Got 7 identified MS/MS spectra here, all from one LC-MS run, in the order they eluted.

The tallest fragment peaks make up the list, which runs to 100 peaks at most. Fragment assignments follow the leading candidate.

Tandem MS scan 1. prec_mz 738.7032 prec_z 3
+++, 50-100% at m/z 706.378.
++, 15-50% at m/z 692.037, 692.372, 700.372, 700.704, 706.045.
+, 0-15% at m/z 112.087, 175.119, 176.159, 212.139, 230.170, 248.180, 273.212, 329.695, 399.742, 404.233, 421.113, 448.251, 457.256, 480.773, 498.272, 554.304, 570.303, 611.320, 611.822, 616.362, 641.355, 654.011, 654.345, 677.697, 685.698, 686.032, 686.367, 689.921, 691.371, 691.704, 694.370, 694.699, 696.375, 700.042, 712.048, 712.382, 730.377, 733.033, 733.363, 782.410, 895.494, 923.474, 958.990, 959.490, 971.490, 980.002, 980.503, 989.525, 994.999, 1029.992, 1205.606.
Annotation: y1 at 175.119; y4 at 457.256; y5 at 554.304; y7^2 at 404.233; y9^2 at 498.272; y11^2 at 611.320; b5^2 at 329.695; b5-NH3 at 641.355; b8-H3PO4 at 895.494; b8-H3PO4^2 at 448.251; parent-H3PO4^3 at 706.045; parent-NH3^3 at 733.033; immonium R-NH3 at 112.087; whole tag at 230.170; y11^2 isotope at 611.822; parent-NH3^3 isotope at 733.363
Candidate sequences:
#1 [TMT6plex]-GSGARPAS[Phospho]PESTPRPGQPR | probable
Mods: a TMT 6/10/11-plex tag on the N-terminus and phosphorylation on S8; Calculated mass: 2213.0905 Da; From protein: Perilipin-1 (Plin1, Q8CGN5); Residues the ladder does not order: G1-R5, P6-S8, P9-E10, S11-T12, P13-R14, G16-P18

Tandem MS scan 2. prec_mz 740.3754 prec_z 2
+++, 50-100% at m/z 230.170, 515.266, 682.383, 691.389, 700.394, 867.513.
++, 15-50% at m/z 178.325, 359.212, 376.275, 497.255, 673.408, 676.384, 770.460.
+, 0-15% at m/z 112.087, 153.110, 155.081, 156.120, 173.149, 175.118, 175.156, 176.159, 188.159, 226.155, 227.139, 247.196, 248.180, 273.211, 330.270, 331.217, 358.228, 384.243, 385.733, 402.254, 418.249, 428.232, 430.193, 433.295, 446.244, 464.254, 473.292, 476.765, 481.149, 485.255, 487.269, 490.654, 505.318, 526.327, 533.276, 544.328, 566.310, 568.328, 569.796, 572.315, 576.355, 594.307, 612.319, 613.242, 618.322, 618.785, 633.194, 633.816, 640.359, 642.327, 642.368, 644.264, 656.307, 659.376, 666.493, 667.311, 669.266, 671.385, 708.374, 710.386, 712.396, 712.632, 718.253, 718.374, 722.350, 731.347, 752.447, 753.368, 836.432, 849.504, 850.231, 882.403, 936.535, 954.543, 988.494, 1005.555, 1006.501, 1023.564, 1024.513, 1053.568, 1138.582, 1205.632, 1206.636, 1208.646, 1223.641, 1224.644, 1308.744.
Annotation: y1 at 376.275; y2 at 505.318; y3 at 576.355; y4 at 673.408; y5 at 770.460; y5^2 at 385.733; y6 at 867.513; b1 at 359.212; b2 at 446.244; b3 at 613.242; y5-H2O at 752.447; y6-H2O at 849.504; y7-H3PO4 at 936.535; y8-H3PO4 at 1023.564; b2-H2O at 428.232; b3-H3PO4 at 515.266; b4-H3PO4 at 612.319; b8-H3PO4 at 1006.501; a1 at 331.217; a2 at 418.249; parent-H3PO4^2 at 691.389; whole tag at 230.170
Candidate sequences:
#1 [TMT6plex]-ESS[Phospho]PPPAEK[TMT6plex] | probable
Mods: a TMT 6/10/11-plex tag on the N-terminus, phosphorylation on S3 and a TMT 6/10/11-plex tag on K9; Calculated mass: 1478.7424 Da; From protein: B-cell linker protein (Blnk, Q9QUN3); Residues the ladder does not order: none

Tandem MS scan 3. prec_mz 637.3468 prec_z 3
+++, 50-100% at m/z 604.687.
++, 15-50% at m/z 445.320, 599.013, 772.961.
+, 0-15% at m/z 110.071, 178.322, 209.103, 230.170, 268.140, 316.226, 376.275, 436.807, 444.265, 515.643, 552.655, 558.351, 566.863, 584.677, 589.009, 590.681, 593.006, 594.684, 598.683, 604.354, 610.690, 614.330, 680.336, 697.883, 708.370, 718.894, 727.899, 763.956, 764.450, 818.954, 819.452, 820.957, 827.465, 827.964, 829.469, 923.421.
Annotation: y1 at 376.275; y3^2 at 445.320; y5^2 at 566.863; y9^2 at 772.961; y9^3 at 515.643; y3-NH3^2 at 436.807; y5-NH3^2 at 558.351; y9-H2O^2 at 763.956; y9-NH3^2 at 764.450; b2-H3PO4 at 268.140; b6-H3PO4 at 680.336; b8-H3PO4 at 923.421; b10-H3PO4^2 at 718.894; parent-H3PO4^3 at 604.687; whole tag at 230.170
Candidate sequences:
#1 [Acetyl]-S[Phospho]RPLSDQDK[TMT6plex]RK[TMT6plex] | probable
#2 [Acetyl]-SRPLS[Phospho]DQDK[TMT6plex]RK[TMT6plex] | outside chance
Mods: acetylation on the N-terminus, phosphorylation on S1, a TMT 6/10/11-plex tag on K9 and a TMT 6/10/11-plex tag on K11; Calculated mass: 1909.0188 Da; From protein: Glycogen phosphorylase, muscle form (Pygm, Q9WUB3); Residues the ladder does not order: S1-R2, P3-D6, Q7-D8, K9-R10

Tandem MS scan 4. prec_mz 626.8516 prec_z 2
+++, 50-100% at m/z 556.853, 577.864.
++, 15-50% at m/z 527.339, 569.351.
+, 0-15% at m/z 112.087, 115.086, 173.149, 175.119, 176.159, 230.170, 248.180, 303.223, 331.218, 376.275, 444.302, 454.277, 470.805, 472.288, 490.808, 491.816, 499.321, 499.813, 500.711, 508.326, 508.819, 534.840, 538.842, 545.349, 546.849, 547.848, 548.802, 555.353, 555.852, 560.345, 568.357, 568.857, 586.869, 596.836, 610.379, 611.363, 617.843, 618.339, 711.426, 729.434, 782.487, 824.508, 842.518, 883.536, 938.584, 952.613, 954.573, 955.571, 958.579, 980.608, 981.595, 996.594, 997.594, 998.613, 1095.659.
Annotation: y1 at 175.119; y2 at 331.218; y3 at 444.302; y6 at 729.434; y7 at 842.518; y5-H2O at 610.379; y5-NH3 at 611.363; b3-H3PO4 at 527.339; b5-H3PO4 at 711.426; b6-H3PO4 at 824.508; b7-H3PO4 at 980.608; b7-H3PO4^2 at 490.808; parent-H3PO4^2 at 577.864; parent-H2O^2 at 617.843; parent-NH3^2 at 618.339; internal PSLR at 454.277; immonium R-NH3 at 112.087; whole tag at 230.170
Candidate sequences:
#1 [TMT6plex]-T[Phospho]LTPSLRR | probable
#2 [TMT6plex]-TLT[Phospho]PSLRR | outside chance
Mods: a TMT 6/10/11-plex tag on the N-terminus and phosphorylation on T1; Calculated mass: 1251.6903 Da; From protein: Zinc finger CCCH domain-containing protein 13 (Zc3h13, E9Q784); Residues the ladder does not order: T3-S5

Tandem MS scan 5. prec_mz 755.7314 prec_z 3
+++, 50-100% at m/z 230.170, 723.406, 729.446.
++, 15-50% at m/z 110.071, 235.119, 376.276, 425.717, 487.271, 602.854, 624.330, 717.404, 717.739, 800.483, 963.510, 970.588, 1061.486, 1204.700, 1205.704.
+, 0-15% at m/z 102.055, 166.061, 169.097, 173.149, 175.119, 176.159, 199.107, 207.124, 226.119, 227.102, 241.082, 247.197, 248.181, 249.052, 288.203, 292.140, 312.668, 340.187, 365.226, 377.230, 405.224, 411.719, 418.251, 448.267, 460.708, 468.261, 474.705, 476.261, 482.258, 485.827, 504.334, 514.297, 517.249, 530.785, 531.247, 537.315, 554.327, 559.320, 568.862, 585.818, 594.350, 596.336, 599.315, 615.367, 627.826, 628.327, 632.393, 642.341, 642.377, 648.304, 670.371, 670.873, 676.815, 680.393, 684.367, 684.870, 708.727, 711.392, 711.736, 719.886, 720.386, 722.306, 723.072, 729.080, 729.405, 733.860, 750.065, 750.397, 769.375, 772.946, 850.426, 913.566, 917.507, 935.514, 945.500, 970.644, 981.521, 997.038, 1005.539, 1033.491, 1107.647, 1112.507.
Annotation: y1 at 376.276; y2 at 504.334; y3 at 632.393; y4 at 729.446; y4^2 at 365.226; y5 at 800.483; y6 at 913.566; y7 at 970.588; y8 at 1107.647; y8^2 at 554.327; y9 at 1204.700; y9^2 at 602.854; b2 at 418.251; b4 at 722.306; b6^2 at 474.705; b7 at 1061.486; b7^2 at 531.247; b9^2 at 648.304; b10^2 at 676.815; y3-NH3 at 615.367; b3-H3PO4 at 487.271; b4-H3PO4 at 624.330; b4-H3PO4^2 at 312.668; b6-H3PO4 at 850.426; b6-H3PO4^2 at 425.717; b7-H3PO4 at 963.510; b7-H3PO4^2 at 482.258; b8-H3PO4^2 at 530.785; b9-H3PO4^2 at 599.315; b10-H3PO4^2 at 627.826; b11-H3PO4^2 at 684.367; b12-H3PO4^2 at 719.886; a7 at 1033.491; parent-H3PO4^3 at 723.072; internal AP at 169.097; internal PE-CO at 199.107; internal HP-CO at 207.124; internal PQ at 226.119; internal PE at 227.102; internal HP at 235.119; internal PHG at 292.140; internal PEI at 340.187; internal IPHG at 405.224; internal PHGIA at 476.261; immonium E at 102.055; immonium H at 110.071; whole tag at 230.170; b10-H3PO4^2 isotope at 628.327; b12-H3PO4^2 isotope at 720.386; y9 isotope at 1205.704
Candidate sequences:
#1 [TMT6plex]-TSS[Phospho]HPEIPHGIAPQQK[TMT6plex] | probable
Mods: a TMT 6/10/11-plex tag on the N-terminus, phosphorylation on S3 and a TMT 6/10/11-plex tag on K16; Calculated mass: 2264.1720 Da; From protein: Muscular LMNA-interacting protein (Mlip, Q5FW52); Residues the ladder does not order: T1-S2, S3-H4, P5-E6

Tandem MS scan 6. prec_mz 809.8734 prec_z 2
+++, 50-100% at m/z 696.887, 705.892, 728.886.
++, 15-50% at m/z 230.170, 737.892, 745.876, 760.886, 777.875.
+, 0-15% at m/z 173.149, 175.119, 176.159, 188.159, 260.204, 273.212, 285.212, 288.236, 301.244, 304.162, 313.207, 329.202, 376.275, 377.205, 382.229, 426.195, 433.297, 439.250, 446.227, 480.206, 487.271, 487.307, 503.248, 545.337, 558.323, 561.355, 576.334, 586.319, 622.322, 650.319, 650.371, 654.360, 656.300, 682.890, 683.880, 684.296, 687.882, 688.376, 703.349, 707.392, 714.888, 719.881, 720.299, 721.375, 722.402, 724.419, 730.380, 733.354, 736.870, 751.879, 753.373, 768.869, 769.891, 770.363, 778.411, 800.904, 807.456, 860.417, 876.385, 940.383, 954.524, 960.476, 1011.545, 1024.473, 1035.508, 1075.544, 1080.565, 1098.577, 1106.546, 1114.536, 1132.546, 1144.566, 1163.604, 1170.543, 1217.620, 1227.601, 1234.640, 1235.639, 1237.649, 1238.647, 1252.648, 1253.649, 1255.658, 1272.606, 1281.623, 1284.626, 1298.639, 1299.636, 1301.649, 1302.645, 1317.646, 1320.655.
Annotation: y1 at 376.275; y2 at 433.297; y3 at 561.355; y4 at 724.419; y7 at 1075.544; b1 at 377.205; y4-NH3 at 707.392; y5-CH4SO at 807.456; y6-CH4SO at 954.524; y7-CH4SO at 1011.545; y8-H3PO4 at 1144.566; b2-H3PO4 at 446.227; b2-CH4SO at 480.206; b3-H3PO4 at 503.248; b4-H3PO4 at 650.319; b4-CH4SO at 684.296; parent-H3PO4^2 at 760.886; parent-CH4SO^2 at 777.875; whole tag at 230.170
Candidate sequences:
#1 [TMT6plex]-M[Oxidation]S[Phospho]GFM[Oxidation]YQGK[TMT6plex] | probable
Mods: a TMT 6/10/11-plex tag on the N-terminus, oxidation on M1, phosphorylation on S2, oxidation on M5 and a TMT 6/10/11-plex tag on K9; Calculated mass: 1617.7338 Da; From protein: Rho guanine nucleotide exchange factor 6 (Arhgef6, Q8K4I3); Residues the ladder does not order: G3-M5

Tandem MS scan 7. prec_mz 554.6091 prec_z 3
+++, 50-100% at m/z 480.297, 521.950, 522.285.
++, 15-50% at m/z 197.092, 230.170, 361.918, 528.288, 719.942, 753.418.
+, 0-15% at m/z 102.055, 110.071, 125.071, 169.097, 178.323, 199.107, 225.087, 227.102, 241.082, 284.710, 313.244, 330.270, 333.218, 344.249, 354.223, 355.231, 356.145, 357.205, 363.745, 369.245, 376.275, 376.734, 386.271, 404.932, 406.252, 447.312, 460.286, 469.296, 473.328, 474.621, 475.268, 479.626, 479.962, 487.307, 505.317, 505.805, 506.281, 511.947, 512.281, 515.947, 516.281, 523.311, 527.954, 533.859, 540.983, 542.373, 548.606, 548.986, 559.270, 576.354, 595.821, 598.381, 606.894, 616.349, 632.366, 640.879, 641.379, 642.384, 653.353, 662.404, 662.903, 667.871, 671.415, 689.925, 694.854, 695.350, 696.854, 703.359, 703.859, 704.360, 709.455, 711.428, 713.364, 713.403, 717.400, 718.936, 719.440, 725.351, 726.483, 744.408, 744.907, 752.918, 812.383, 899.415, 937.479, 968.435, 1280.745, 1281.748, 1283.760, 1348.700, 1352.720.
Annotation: y1 at 376.275; y2 at 447.312; y3 at 576.354; y4 at 725.351; y5 at 812.383; y6 at 899.415; y7^3 at 356.145; b1 at 386.271; y7-H3PO4 at 968.435; b4-H3PO4^2 at 333.218; b5-H3PO4^2 at 376.734; b8-H3PO4^2 at 559.270; parent-H3PO4^3 at 521.950; parent-H2O^3 at 548.606; immonium E at 102.055; whole tag at 230.170; parent-H3PO4^3 isotope at 522.285
Candidate sequences:
#1 [TMT6plex]-RPLS[Phospho]SSC[Methylthio]EAK[TMT6plex] | secure
Mods: a TMT 6/10/11-plex tag on the N-terminus, phosphorylation on S4, methylthio (MMTS) blocking on C7 and a TMT 6/10/11-plex tag on K10; Calculated mass: 1660.8084 Da; From protein: Phosphatase and actin regulator 4 (Phactr4, Q501J7); Residues the ladder does not order: P2-L3

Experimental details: Organism of origin: Mus musculus. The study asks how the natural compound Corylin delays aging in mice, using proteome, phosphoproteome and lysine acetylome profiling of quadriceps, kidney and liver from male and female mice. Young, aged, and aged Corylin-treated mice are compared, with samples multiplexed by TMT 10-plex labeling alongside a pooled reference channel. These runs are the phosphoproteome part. Conditions of this sample: strain: C57BL/6J; material: quadriceps muscle; extract: TiO2 phosphopeptide enrichment (acetyl-lysine flow-through); sex: female; mixed groups: young, aged, aged + Corylin, pooled reference. The enzyme used for digestion was trypsin. Instrument for these spectra: Orbitrap Fusion Lumos.